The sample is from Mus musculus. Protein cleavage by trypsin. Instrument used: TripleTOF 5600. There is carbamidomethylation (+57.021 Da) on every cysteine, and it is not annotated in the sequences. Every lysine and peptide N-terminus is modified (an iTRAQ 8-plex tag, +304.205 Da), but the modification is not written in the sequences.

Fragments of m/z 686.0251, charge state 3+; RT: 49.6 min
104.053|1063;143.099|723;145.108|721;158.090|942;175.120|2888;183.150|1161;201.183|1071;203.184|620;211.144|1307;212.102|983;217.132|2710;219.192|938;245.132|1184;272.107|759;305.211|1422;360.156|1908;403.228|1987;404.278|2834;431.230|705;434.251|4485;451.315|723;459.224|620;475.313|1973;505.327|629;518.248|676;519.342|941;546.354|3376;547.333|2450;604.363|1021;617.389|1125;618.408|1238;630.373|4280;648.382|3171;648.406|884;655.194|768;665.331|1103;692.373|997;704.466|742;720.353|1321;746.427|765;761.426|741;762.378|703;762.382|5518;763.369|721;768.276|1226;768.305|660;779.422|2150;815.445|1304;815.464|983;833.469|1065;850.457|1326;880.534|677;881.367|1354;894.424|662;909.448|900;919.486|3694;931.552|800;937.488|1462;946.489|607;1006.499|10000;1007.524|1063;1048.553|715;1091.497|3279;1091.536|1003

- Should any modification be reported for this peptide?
  No, nothing to report.

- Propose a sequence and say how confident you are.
  ELTMASLPFPFDVER
Estimated probability: 0.99
Also possible: none close

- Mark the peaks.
  M immonium (104.053), y1-NH3 (158.090), y1 (175.120), LP-CO internal (183.150), LP internal (211.144), cleaved tag (305.211), PFD internal (360.156), y3 (403.228), b1 (434.251), PFDV internal (459.224), y4 (518.248), a2 (519.342), b2 (547.333), b3-H2O (630.373), b3 (648.382), y5 (665.331), b4-H2O (761.426), y6 (762.378), b4 (779.422), b5 (850.457), y7 (909.448), b6-H2O (919.486), b6 (937.488), y8 (1006.499)

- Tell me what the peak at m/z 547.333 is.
  The annotation at m/z 547.333 is b2, which stands for the first 2 residues (EL), charge 1+.

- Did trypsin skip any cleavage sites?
  It has none.

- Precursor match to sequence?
  From the calculated m/z, 686.0291, an error of -5.8 ppm follows.